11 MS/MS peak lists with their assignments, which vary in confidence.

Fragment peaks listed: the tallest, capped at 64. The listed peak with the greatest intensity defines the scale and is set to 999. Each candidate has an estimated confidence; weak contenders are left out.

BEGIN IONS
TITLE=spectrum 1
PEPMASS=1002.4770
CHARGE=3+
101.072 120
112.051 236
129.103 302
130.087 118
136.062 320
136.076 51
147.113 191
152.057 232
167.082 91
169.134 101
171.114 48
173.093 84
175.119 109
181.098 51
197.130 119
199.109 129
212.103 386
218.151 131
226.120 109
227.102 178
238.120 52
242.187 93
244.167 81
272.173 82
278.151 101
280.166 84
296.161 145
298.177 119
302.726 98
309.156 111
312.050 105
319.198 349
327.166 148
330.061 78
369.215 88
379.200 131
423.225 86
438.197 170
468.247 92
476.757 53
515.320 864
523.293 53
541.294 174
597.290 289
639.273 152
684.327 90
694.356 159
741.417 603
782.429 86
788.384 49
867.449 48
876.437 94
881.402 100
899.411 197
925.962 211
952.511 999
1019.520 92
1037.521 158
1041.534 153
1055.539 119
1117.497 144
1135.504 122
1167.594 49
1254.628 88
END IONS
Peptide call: RGQQAAAVSASASASGSAT[+79.9663]PQPAAQGSGPTGAK
Match probability: 25%
Runners-up: S[+79.9663]SLSSNFSNGSFSHLTGKSRHSTSLTAK, probability 15%; RGQQAAAVSAS[+79.9663]ASASGSATPQPAAQGSGPTGAK, probability 10%; RGQQAAAVS[+79.9663]ASASASGSATPQPAAQGSGPTGAK, probability 5%; another sequence or form, probability 45%
Measured neutral mass: 3004.409 Da
Assignments (top candidate): 101.072: immonium Q, 129.103: y1-18, 130.087: y1-17, 147.113: y1, 218.151: y2, 782.429: b8, 1041.534: y12, 1167.594: b13-18

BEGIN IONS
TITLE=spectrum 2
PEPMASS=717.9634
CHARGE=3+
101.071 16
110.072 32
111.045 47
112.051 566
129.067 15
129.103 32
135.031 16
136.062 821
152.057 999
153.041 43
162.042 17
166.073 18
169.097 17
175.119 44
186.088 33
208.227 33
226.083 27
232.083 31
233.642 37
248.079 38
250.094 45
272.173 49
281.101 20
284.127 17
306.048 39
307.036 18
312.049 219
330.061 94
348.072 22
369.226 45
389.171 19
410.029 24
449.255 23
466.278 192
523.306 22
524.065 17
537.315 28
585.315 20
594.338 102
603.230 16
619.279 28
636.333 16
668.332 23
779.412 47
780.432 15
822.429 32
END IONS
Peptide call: DPSAHPDDS[+79.9663]ENGAGQGAPPPR
Match probability: 50%
Runners-up: DPS[+79.9663]AHPDDSENGAGQGAPPPR, probability 35%
The site of the modification is ambiguous.
Measured neutral mass: 2150.868 Da
Assignments (top candidate): 101.071: immonium Q, 110.072: immonium H, 175.119: y1, 233.642: y4^2, 272.173: y2, 369.226: y3, 449.255: y4-17, 466.278: y4, 537.315: y5, 594.338: y6, 779.412: y8

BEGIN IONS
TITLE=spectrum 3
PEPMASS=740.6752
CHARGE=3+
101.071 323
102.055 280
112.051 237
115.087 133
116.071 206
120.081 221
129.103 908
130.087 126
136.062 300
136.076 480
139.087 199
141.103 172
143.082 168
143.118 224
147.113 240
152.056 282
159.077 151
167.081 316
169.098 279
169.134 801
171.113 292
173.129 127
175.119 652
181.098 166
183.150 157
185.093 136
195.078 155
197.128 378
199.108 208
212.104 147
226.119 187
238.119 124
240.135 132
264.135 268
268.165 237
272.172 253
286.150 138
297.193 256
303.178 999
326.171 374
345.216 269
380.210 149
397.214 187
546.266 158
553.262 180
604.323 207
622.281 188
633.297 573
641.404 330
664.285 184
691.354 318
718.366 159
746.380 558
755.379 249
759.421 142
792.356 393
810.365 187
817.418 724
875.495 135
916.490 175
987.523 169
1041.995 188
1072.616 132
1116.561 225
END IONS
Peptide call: TSS[+79.9663]PPTEQPVEAVAISQDQR
Match probability: 55%
Runners-up: TS[+79.9663]SPPTEQPVEAVAISQDQR, probability 25%; T[+79.9663]SSPPTEQPVEAVAISQDQR, probability 10%; TSSPPT[+79.9663]EQPVEAVAISQDQR, probability 10%
The site of the modification is ambiguous.
Measured neutral mass: 2219.004 Da
Assignments (top candidate): 101.071: immonium Q, 102.055: immonium E, 175.119: y1, 286.150: y2-17, 303.178: y2, 326.171: int PVE, 546.266: y4, 553.262: b6-98, 633.297: y5, 746.380: y6, 810.365: b8-98, 817.418: y7, 916.490: y8, 987.523: y9, 1116.561: y10

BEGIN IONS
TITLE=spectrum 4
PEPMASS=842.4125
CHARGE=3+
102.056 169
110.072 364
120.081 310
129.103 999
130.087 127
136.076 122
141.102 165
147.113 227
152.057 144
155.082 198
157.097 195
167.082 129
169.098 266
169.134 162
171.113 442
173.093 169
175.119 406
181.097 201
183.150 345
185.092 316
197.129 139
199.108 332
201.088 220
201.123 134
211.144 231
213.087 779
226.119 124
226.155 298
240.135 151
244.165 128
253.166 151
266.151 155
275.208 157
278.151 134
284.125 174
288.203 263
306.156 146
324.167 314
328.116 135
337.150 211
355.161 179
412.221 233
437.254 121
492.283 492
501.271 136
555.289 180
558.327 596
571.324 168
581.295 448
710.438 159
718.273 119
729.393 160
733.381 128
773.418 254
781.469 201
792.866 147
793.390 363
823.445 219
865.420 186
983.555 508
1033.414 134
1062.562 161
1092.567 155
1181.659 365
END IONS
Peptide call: KAESPLSDAAAS[+79.9663]PKPTAPGPSSPGPK
Match probability: 45%
Runners-up: KAES[+79.9663]PLSDAAASPKPTAPGPSSPGPK, probability 10%; PREETEAEDGPTANGIGGESRPKK, probability 5%; another sequence or form, probability 40%
Measured neutral mass: 2524.216 Da
Assignments (top candidate): 102.056: immonium E, 129.103: y1-18, 130.087: y1-17, 147.113: y1, 226.155: y2-18, 244.165: y2, 412.221: y9^2, 729.393: y16-98^2, 823.445: y9, 1092.567: y12

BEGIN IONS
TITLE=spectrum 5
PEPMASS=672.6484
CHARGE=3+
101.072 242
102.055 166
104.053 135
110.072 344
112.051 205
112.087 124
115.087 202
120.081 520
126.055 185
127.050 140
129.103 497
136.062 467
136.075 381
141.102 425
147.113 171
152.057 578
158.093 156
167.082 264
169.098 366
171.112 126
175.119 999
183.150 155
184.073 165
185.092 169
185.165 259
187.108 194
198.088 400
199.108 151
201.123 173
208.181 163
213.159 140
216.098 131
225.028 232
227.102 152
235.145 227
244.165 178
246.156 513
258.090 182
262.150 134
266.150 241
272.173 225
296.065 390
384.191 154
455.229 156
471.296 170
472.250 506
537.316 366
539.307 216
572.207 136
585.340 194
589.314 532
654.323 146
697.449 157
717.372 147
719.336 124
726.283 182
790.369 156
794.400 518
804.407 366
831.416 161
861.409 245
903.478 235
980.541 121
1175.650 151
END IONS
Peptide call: S[+79.9663]GAPSVSNFSVVSQPMSVR
Match probability: 30%
Runners-up: SGAPSVSNFS[+79.9663]VVSQPMSVR, probability 30%; SGAPSVS[+79.9663]NFSVVSQPMSVR, probability 15%; SGAPS[+79.9663]VSNFSVVSQPMSVR, probability 10%
The site of the modification is ambiguous.
Measured neutral mass: 2014.923 Da
Assignments (top candidate): 101.072: immonium Q, 104.053: immonium M, 112.087: immonium R-17, 120.081: immonium F, 127.050: b2-98, 158.093: y1-17, 175.119: y1, 198.088: b3-98, 225.028: b2, 296.065: b3, 589.314: y5, 717.372: y6, 804.407: y7, 903.478: y8

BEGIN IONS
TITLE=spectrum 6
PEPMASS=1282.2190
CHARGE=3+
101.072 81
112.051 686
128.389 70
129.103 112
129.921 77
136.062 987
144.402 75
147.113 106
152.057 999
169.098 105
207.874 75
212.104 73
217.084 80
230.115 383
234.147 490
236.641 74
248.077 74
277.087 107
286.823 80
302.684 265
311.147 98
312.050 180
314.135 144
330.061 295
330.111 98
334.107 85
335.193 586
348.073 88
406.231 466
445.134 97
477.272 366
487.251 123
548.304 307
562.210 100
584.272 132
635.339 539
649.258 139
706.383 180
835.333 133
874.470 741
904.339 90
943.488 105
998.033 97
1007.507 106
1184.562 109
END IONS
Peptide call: SDVEM[+15.9949]ADASAAQTPAPESAAQTQQTDDAS[+79.9663]PAASAAATSK
Match probability: 85%
Runners-up: another sequence or form, probability 15%
Modifications: oxidation on M5 and phosphorylation on S29
Measured neutral mass: 3843.635 Da
Assignments: 101.072: immonium Q, 129.103: y1-18, 147.113: y1, 212.104: int ASA-18, 230.115: int ASA, 234.147: y2, 314.135: int PES, 334.107: int M[+15.9949]AD, 335.193: y3, 406.231: y4, 477.272: y5, 548.304: y6, 584.272: int PESAAQ, 635.339: y7, 649.258: b6, 706.383: y8, 835.333: b8, 874.470: y10, 904.339: b9-18, 943.488: y11-98

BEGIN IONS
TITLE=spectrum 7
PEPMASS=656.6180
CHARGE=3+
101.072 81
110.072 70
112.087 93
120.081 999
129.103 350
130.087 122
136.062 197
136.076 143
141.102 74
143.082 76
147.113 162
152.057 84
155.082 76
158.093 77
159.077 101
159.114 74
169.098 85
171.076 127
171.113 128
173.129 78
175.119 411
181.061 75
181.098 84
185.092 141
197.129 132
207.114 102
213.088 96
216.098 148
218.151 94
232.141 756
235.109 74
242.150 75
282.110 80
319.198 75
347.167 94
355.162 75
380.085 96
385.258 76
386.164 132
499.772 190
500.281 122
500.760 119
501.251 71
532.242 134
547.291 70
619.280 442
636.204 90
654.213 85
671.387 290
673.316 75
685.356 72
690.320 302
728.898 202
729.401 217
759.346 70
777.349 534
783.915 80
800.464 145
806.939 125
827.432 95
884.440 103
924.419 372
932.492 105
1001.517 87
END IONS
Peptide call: SQS[+79.9663]TSTVSSVFSASNADGR
Match probability: 40%
Runners-up: SQST[+79.9663]STVSSVFSASNADGR, probability 20%; SQSTS[+79.9663]TVSSVFSASNADGR, probability 10%; SQSTST[+79.9663]VSSVFSASNADGR, probability 10%; another sequence or form, probability 20%
The site of the modification is ambiguous.
Measured neutral mass: 1966.832 Da
Assignments (top candidate): 101.072: immonium Q, 112.087: immonium R-17, 120.081: immonium F, 158.093: y1-17, 159.077: int SA, 175.119: y1, 207.114: int FS-28, 216.098: b2, 232.141: y2, 235.109: int FS, 347.167: y3, 386.164: b4-98, 532.242: y5, 619.280: y6, 654.213: b6-18, 673.316: b7-98, 690.320: y7, 759.346: y8-18, 777.349: y8, 924.419: y9

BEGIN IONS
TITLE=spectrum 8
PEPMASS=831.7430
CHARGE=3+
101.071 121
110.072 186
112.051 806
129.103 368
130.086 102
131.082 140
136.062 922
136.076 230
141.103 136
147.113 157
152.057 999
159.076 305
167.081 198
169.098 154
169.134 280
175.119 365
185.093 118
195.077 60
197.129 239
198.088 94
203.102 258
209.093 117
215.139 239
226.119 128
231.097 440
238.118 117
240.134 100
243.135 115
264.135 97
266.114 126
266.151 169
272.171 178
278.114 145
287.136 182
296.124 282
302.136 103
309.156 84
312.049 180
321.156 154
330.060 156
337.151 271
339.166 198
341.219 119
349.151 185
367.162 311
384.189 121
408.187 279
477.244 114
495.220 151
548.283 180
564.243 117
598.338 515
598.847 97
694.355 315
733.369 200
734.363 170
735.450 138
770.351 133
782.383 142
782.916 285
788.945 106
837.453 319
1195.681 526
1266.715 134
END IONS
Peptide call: [-17.0265]-QPSAQSAPS[+79.9663]PAAAAPSTLAKPAGTPR
Match probability: 80%
Runners-up: [-17.0265]-QPSAQS[+79.9663]APSPAAAAPSTLAKPAGTPR, probability 10%
The site of the modification is ambiguous.
Measured neutral mass: 2492.207 Da
Assignments (top candidate): 101.071: immonium Q, 175.119: y1, 209.093: b2, 226.119: int PAG, 240.134: int PAA, 272.171: y2, 278.114: b3-18, 287.136: int SAQ, 296.124: b3, 339.166: a4, 349.151: b4-18, 367.162: b4, 384.189: int PSAQ, 495.220: b5, 564.243: b6-18, 733.369: y23^3, 788.945: y17^2, 1195.681: y12, 1266.715: y13

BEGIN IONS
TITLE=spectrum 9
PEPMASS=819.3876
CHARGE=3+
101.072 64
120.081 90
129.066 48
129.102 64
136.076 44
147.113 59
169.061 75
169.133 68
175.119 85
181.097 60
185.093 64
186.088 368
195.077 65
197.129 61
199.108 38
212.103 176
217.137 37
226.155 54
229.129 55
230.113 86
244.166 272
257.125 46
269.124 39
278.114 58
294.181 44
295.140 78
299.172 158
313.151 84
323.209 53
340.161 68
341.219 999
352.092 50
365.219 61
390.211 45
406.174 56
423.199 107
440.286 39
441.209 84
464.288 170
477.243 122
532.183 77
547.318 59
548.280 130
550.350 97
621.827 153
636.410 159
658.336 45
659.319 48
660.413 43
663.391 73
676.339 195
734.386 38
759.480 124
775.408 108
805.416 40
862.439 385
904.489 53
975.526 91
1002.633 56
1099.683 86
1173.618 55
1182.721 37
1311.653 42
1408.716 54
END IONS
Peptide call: GQLMASAATTPSS[+79.9663]PTISVQASTNR
Match probability: 80%
Runners-up: GQLMASAATT[+79.9663]PSSPTISVQASTNR, probability 10%
The site of the modification is ambiguous.
Measured neutral mass: 2455.141 Da
Assignments (top candidate): 101.072: immonium Q, 169.061: b2-17, 175.119: y1, 186.088: b2, 212.103: int ASA-18, 230.113: int ASA, 299.172: b3, 352.092: int PSS[+79.9663], 390.211: y3, 477.243: y4, 548.280: y5, 621.827: y12-98^2, 659.319: b7, 676.339: y6, 775.408: y7, 862.439: y8, 975.526: y9, 1173.618: y11

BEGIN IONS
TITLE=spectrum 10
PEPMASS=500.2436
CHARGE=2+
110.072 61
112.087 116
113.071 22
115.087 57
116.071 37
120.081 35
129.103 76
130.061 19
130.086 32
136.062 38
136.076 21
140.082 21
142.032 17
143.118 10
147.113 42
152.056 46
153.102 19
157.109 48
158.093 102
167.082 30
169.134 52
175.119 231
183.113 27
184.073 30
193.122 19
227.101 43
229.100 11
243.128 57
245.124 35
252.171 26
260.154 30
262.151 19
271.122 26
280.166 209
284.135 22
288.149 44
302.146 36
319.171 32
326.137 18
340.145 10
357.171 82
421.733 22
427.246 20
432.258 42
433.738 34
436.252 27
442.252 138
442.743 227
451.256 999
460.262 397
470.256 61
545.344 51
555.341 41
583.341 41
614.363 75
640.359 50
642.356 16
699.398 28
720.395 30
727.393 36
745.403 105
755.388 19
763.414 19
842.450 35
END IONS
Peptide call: RMS[+79.9663]ILGSR
Match probability: 99%
Modifications: phosphorylation on S3
Measured neutral mass: 998.473 Da
Assignments: 112.087: immonium R-17, 157.109: y1-18, 158.093: y1-17, 175.119: y1, 245.124: y2-17, 260.154: a2, 262.151: y2, 271.122: b2-17, 288.149: b2, 302.146: y3-17, 319.171: y3, 357.171: b3-98, 432.258: y4, 451.256: parent-98^2, 470.256: b4-98, 545.344: y5, 583.341: b5-98, 614.363: y6-98, 640.359: b6-98, 727.393: b7-98, 745.403: y7-98

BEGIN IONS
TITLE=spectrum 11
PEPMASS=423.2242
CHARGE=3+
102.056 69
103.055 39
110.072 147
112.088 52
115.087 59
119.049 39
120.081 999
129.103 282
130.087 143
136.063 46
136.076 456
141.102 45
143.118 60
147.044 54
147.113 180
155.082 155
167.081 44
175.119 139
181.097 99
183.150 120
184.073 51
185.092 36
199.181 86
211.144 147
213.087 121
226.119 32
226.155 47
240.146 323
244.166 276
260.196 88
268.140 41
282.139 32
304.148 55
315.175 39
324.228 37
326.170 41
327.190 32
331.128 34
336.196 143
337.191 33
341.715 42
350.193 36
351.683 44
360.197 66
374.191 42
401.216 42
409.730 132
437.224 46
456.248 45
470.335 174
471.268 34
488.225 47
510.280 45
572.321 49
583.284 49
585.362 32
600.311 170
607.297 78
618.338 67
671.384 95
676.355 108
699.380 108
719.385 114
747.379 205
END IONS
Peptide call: LLPGLPS[+79.9663]PHTR
Match probability: 55%
Runners-up: another sequence or form, probability 45%
Measured neutral mass: 1266.651 Da
Assignments: 110.072: immonium H, 112.088: immonium R-17, 175.119: y1, 199.181: a2, 324.228: b3, 510.280: y4, 676.355: y6-98

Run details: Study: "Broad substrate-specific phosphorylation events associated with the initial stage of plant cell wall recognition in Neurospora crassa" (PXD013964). Sample: Neurospora crassa. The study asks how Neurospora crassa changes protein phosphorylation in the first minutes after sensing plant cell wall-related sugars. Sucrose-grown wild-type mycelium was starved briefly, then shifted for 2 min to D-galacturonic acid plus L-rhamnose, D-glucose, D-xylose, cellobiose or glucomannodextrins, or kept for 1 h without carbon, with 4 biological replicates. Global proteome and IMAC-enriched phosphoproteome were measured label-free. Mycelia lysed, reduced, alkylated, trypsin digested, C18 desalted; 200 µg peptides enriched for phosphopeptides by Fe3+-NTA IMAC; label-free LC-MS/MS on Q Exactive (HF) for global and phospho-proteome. Digestion was done with trypsin.